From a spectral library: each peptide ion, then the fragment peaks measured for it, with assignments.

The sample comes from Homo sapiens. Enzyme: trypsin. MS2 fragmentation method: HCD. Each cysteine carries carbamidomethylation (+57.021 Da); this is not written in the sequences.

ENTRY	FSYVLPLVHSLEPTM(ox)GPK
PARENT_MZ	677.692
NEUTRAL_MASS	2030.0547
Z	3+
m/z | intensidade | atribuição
101.072 | 3 | 
102.056 | 6 | immonium E
103.055 | 9 | 
110.072 | 28 | immonium H
119.049 | 3 | 
120.081 | 100 | immonium F
129.102 | 10 | y1-H2O
130.087 | 3 | y1-NH3
133.043 | 2 | 
136.076 | 84 | immonium Y
141.102 | 7 | 
143.118 | 3 | 
147.113 | 6 | y1
155.081 | 2 | GP internal
159.091 | 6 | 
162.091 | 10 | 
173.129 | 2 | SL-CO internal
175.119 | 9 | 
183.149 | 19 | LP-CO internal
185.165 | 3 | 
199.071 | 3 | 
199.180 | 2 | 
201.123 | 3 | SL internal
207.113 | 22 | a2
211.144 | 29 | LP internal
217.097 | 3 | b2-H2O
219.113 | 3 | 
223.108 | 12 | SY-CO internal
225.098 | 3 | HS internal
231.113 | 3 | 
235.107 | 6 | b2
235.144 | 18 | YV-CO internal
237.134 | 3 | VH internal
244.166 | 7 | y2
249.124 | 7 | 
251.103 | 13 | SY internal
261.123 | 3 | 
262.139 | 2 | 
263.138 | 10 | YV internal
272.173 | 3 | 
277.120 | 2 | 
290.080 | 2 | 
301.188 | 11 | y3
310.213 | 11 | VLP internal
324.227 | 6 | LPL internal
332.159 | 2 | 
358.209 | 2 | 
380.159 | 11 | b3-H2O
524.773 | 7 | 
557.275 | 2 | 
582.325 | 23 | y6-CH4SO
646.327 | 11 | y6
647.316 | 3 | 
679.383 | 10 | 
711.372 | 11 | y13^2+
775.360 | 3 | y7
776.418 | 2 | 
824.455 | 5 | y8-CH4SO
846.424 | 2 | 
888.442 | 3 | y8
911.482 | 14 | y9-CH4SO
975.481 | 8 | y9
1048.542 | 10 | y10-CH4SO
1112.539 | 4 | y10
//
Chance of being right: 99%

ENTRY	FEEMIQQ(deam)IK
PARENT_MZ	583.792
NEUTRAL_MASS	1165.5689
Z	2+
m/z | intensidade | atribuição
120.081 | 100 | immonium F
129.103 | 8 | y1-H2O
130.087 | 8 | y1-NH3
136.076 | 3 | 
147.113 | 15 | y1
173.092 | 7 | 
173.129 | 3 | 
175.119 | 3 | 
186.091 | 11 | 
201.087 | 4 | 
201.123 | 4 | 
213.087 | 2 | 
231.096 | 2 | EE-CO internal
233.129 | 3 | 
240.098 | 2 | 
241.079 | 3 | 
242.150 | 3 | IQ internal
249.123 | 96 | a2
258.108 | 8 | QQ(deam) internal
259.091 | 4 | EE internal
260.196 | 16 | y2
261.092 | 3 | EM internal
277.118 | 58 | b2
288.203 | 10 | 
293.081 | 2 | 
336.016 | 2 | 
356.165 | 2 | 
365.220 | 2 | 
371.191 | 12 | IQQ(deam) internal
371.230 | 8 | y3-H2O
373.193 | 2 | MIQ internal
381.216 | 2 | y6^2+
389.239 | 13 | y3
393.219 | 4 | 
394.217 | 2 | 
406.161 | 25 | b3
484.759 | 26 | 
485.210 | 3 | 
499.287 | 8 | y4-H2O
500.276 | 12 | y4-NH3
502.233 | 9 | EMIQ internal
503.227 | 3 | 
517.298 | 27 | y4
537.201 | 2 | b4
574.278 | 2 | 
575.787 | 3 | 
579.347 | 3 | 
603.280 | 2 | 
613.264 | 3 | 
616.318 | 3 | 
630.383 | 29 | y5
631.276 | 15 | 
708.388 | 4 | 
746.882 | 2 | 
747.386 | 3 | 
752.384 | 3 | 
761.422 | 34 | y6
855.404 | 3 | 
871.461 | 19 | 
890.465 | 97 | y7
906.492 | 3 | 
968.499 | 19 | 
1001.499 | 7 | y8-H2O
1019.505 | 37 | y8
//
Chance of being right: 98%

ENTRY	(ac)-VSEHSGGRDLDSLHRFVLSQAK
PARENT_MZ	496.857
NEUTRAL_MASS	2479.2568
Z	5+
m/z | intensidade | atribuição
101.070 | 7 | immonium Q
110.071 | 15 | immonium H
114.091 | 100 | a1
120.080 | 6 | immonium F
129.102 | 17 | y1-H2O
130.086 | 9 | y1-NH3
136.075 | 8 | 
147.112 | 17 | y1
189.086 | 7 | 
201.123 | 9 | a2
211.108 | 7 | b2-H2O
218.149 | 11 | y2
234.116 | 12 | 
237.123 | 4 | 
248.113 | 8 | b4^2+
354.140 | 6 | SEH internal
358.196 | 5 | 
433.241 | 7 | y4
442.927 | 6 | 
484.992 | 4 | 
487.750 | 5 | 
493.259 | 8 | prec-H2O^5+
493.457 | 16 | prec-NH3^5+
493.655 | 9 | prec-NH3^5+ isotope
527.028 | 5 | 
527.277 | 5 | 
531.531 | 22 | 
531.783 | 19 | 
543.313 | 11 | y9^2+
555.291 | 4 | 
559.292 | 8 | 
559.541 | 9 | 
559.790 | 14 | 
563.793 | 7 | 
564.040 | 13 | 
564.295 | 10 | 
581.047 | 9 | 
581.299 | 15 | 
581.542 | 10 | 
585.550 | 75 | 
585.801 | 75 | 
596.306 | 7 | 
596.551 | 6 | 
598.277 | 6 | b11^2+
606.316 | 4 | 
612.638 | 5 | b16^3+
634.011 | 14 | 
636.320 | 7 | 
641.785 | 4 | b12^2+
643.374 | 8 | y11^2+
645.658 | 6 | b17^3+
656.345 | 4 | 
657.005 | 4 | 
662.686 | 27 | y18^3+
665.335 | 5 | 
700.877 | 4 | y12^2+
702.688 | 7 | 
706.696 | 6 | 
708.375 | 18 | y19^3+
712.356 | 6 | b19^3+
715.388 | 5 | 
718.704 | 4 | 
751.728 | 6 | 
777.418 | 4 | 
//
Chance of being right: 99%

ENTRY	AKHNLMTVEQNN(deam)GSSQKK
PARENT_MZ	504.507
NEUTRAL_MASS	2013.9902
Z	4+
m/z | intensidade | atribuição
143.082 | 42 | 
147.113 | 25 | y1
173.128 | 74 | TV-CO internal
175.119 | 20 | 
191.085 | 44 | 
200.140 | 15 | b2
201.123 | 41 | TV internal
219.079 | 18 | 
229.117 | 15 | VE internal
240.098 | 24 | 
245.131 | 24 | LM internal
268.669 | 42 | 
275.208 | 24 | y2
287.677 | 24 | 
299.062 | 16 | 
300.062 | 18 | 
301.674 | 37 | 
310.187 | 76 | 
317.679 | 35 | y6^2+
324.185 | 52 | 
334.189 | 25 | 
348.186 | 17 | b6^2+
360.712 | 15 | 
389.705 | 16 | b7-H2O^2+
394.665 | 18 | 
398.710 | 22 | b7^2+
434.257 | 15 | 
439.240 | 26 | b8-H2O^2+
439.893 | 18 | 
448.245 | 30 | b8^2+
451.242 | 18 | b4
454.764 | 34 | 
487.239 | 18 | y9-H2O^2+
487.731 | 28 | y9-NH3^2+
490.302 | 33 | y4
496.250 | 53 | 
500.253 | 16 | prec-NH3^4+
512.767 | 34 | b9^2+
521.283 | 15 | 
543.247 | 37 | 
551.759 | 54 | y10-H2O^2+
554.256 | 18 | 
560.765 | 52 | y10^2+
564.327 | 30 | b5
576.795 | 25 | b10^2+
577.332 | 37 | y5
610.299 | 47 | y11^2+
625.305 | 15 | b11-NH3^2+
634.353 | 100 | y6
641.289 | 70 | 
652.318 | 20 | 
660.823 | 71 | y12^2+
695.365 | 23 | b6
724.326 | 37 | 
726.339 | 19 | y13^2+
749.379 | 55 | y7
778.404 | 16 | b7-H2O
788.324 | 69 | 
796.412 | 21 | b7
846.401 | 18 | y8-NH3
863.424 | 54 | y8
974.453 | 24 | y9-NH3
991.484 | 20 | y9
1120.524 | 32 | y10
//
Chance of being right: 99%

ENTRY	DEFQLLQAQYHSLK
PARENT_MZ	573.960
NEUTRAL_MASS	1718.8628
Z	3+
m/z | intensidade | atribuição
101.070 | 18 | immonium Q
106.087 | 6 | 
110.070 | 14 | immonium H
120.081 | 85 | immonium F
129.101 | 9 | y1-H2O
136.075 | 13 | immonium Y
136.887 | 6 | 
138.393 | 6 | 
147.112 | 20 | y1
165.101 | 17 | 
169.015 | 6 | 
181.059 | 16 | 
199.071 | 11 | 
199.179 | 20 | 
214.153 | 12 | QL-CO internal
215.137 | 9 | 
217.082 | 100 | a2
231.111 | 7 | 
242.149 | 16 | QL internal
245.077 | 78 | b2
247.817 | 6 | 
259.106 | 10 | 
276.134 | 54 | FQ internal
286.653 | 6 | 
293.272 | 7 | 
327.474 | 6 | 
328.355 | 7 | 
347.229 | 13 | y3
348.360 | 6 | 
355.233 | 7 | QLL internal
392.145 | 12 | b3
409.168 | 7 | 
409.875 | 7 | 
478.750 | 7 | y8-H2O^2+
479.245 | 24 | y8-NH3^2+
487.754 | 11 | y8^2+
494.608 | 7 | 
537.938 | 6 | 
544.296 | 17 | y9^2+
592.316 | 6 | y10-NH3^2+
600.840 | 10 | y10^2+
606.947 | 6 | 
608.587 | 6 | 
638.530 | 7 | 
647.349 | 22 | y5
655.868 | 13 | y11-H2O^2+
656.353 | 22 | y11-NH3^2+
656.863 | 7 | 
738.407 | 12 | y12^2+
775.415 | 11 | y6
803.775 | 7 | 
846.450 | 42 | y7
884.671 | 7 | 
903.487 | 8 | 
957.477 | 18 | y8-NH3
974.500 | 38 | y8
1087.586 | 13 | y9
1088.579 | 14 | 
1152.394 | 7 | 
1157.765 | 7 | 
1200.673 | 21 | y10
1242.527 | 7 | 
1296.360 | 7 | 
1386.978 | 7 | 
//
Chance of being right: 99%